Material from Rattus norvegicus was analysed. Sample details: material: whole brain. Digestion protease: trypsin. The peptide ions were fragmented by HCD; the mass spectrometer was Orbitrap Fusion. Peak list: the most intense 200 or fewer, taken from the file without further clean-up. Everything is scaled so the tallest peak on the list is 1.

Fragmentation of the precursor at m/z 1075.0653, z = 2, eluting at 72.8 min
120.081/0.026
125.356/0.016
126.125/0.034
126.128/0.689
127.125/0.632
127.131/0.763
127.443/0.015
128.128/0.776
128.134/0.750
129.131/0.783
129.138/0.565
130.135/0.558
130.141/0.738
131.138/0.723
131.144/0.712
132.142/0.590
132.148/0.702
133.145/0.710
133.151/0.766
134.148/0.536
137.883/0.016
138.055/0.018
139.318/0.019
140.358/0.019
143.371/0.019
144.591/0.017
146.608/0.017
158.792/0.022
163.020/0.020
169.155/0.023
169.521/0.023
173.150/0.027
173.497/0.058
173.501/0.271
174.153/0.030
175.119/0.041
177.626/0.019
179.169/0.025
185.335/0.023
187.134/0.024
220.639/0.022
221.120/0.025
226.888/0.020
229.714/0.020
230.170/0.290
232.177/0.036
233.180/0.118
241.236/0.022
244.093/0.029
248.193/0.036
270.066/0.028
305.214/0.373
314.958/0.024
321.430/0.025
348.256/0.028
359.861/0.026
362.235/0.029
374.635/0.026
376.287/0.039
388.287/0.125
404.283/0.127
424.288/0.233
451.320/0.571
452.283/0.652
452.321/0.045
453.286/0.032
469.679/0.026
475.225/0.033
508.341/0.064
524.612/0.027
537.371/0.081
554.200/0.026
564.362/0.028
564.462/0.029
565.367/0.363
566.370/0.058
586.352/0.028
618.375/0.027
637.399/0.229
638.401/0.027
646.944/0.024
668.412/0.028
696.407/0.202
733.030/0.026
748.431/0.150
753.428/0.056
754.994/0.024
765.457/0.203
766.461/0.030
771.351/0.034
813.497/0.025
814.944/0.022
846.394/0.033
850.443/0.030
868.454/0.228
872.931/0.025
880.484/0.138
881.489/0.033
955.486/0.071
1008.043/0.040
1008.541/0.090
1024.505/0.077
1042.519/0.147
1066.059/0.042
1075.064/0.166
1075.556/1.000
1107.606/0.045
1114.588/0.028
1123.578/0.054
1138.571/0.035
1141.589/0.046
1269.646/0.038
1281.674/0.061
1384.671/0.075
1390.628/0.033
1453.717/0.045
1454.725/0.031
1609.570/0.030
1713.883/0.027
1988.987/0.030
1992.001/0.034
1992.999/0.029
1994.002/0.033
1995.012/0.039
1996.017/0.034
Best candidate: (tmtpro)-FIMGDSSVQDQWK(tmtpro) (0.99)
Elemental formula: C84[13C]14H151N19[15N]4O28S; Calculated mass: 2148.1171 Da; Share of listed intensity explained: 81%; Bonds covered: 12 of 12; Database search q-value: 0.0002; Source protein: Tyrosine-protein phosphatase non-receptor type 1 (Ptpn1, P20417); Position in protein: 280-292; Neutral mass: 2148.116 Da
Annotation:
- y1, 451.320
- y2, 637.399
- y3, 765.457
- y4, 880.484
- y5, 1008.541
- y6, 1107.606
- y8, 1281.674
- y10, 1453.717
- b1, 452.283
- b2, 565.367
- b3, 696.407
- b4, 753.428
- b5, 868.454
- b6, 955.486
- b7, 1042.519
- b8, 1141.589
- b9, 1269.646
- b10, 1384.671
- y3-NH3, 748.431
- b5-H2O, 850.443
- b7-H2O, 1024.505
- b8-H2O, 1123.578
- a1, 424.288
- a2, 537.371
- a3, 668.412
- parent-H2O++, 1066.059
- parent++, 1075.064
- internal-QD, 244.093
- Imm-F, 120.081
- whole tag, 305.214
- reporter, 126.125
- reporter, 126.128
- reporter, 127.125
- reporter, 127.131
- reporter, 128.128
- reporter, 128.134
- reporter, 129.131
- reporter, 129.138
- reporter, 130.135
- reporter, 130.141
- reporter, 131.138
- reporter, 131.144
- reporter, 132.142
- reporter, 132.148
- reporter, 133.145
- reporter, 133.151
- reporter, 134.148
- y1 13C, 452.321
- b1 13C, 453.286
- b2 13C, 566.370
- y2 13C, 638.401
- y3 13C, 766.461
- y4 13C, 881.489
- y10 13C, 1454.725